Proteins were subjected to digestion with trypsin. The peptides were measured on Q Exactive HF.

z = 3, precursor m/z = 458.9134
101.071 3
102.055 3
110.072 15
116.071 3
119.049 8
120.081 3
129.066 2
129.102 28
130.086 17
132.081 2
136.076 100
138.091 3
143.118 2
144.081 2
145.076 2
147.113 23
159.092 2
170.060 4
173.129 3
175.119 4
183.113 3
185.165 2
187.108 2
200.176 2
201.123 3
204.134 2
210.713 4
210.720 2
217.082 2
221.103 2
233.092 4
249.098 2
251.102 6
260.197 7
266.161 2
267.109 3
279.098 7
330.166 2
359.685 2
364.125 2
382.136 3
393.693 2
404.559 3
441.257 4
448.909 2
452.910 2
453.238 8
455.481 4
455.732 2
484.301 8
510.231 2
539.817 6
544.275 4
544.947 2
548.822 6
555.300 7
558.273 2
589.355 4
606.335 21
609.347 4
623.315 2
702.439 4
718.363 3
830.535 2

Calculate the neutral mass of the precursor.
1373.718 Da, from (m/z − 1.00728) × 3.

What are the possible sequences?
#1 YDEHKIESIIK	0.99

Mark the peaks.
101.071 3 n/a
102.055 3 immonium E
110.072 15 immonium H
116.071 3 n/a
119.049 8 n/a
120.081 3 n/a
129.066 2 n/a
129.102 28 y1-H2O+
130.086 17 y1-NH3+
132.081 2 n/a
136.076 100 immonium Y
138.091 3 n/a
143.118 2 n/a
144.081 2 n/a
145.076 2 n/a
147.113 23 y1+
159.092 2 n/a
170.060 4 n/a
173.129 3 internal-SI-CO
175.119 4 n/a
183.113 3 internal-SI-H2O
185.165 2 n/a
187.108 2 n/a
200.176 2 n/a
201.123 3 internal-SI
204.134 2 n/a
210.713 4 n/a
210.720 2 n/a
217.082 2 internal-ES
221.103 2 n/a
233.092 4 n/a
249.098 2 internal-EH-H2O
251.102 6 a2+
260.197 7 y2+
266.161 2 internal-HK
267.109 3 internal-EH
279.098 7 b2+
330.166 2 internal-IES
359.685 2 n/a
364.125 2 internal-DEH-H2O
382.136 3 internal-DEH
393.693 2 b6++
404.559 3 y10+++
441.257 4 n/a
448.909 2 n/a
452.910 2 precursor-H2O+++
453.238 8 precursor-NH3+++
455.481 4 n/a
455.732 2 n/a
484.301 8 y8++
510.231 2 internal-DEHK
539.817 6 y9-H2O++
544.275 4 n/a
544.947 2 n/a
548.822 6 y9++
555.300 7 n/a
558.273 2 b9++
589.355 4 y5+
606.335 21 y10++
609.347 4 n/a
623.315 2 n/a
702.439 4 y6+
718.363 3 n/a
830.535 2 y7+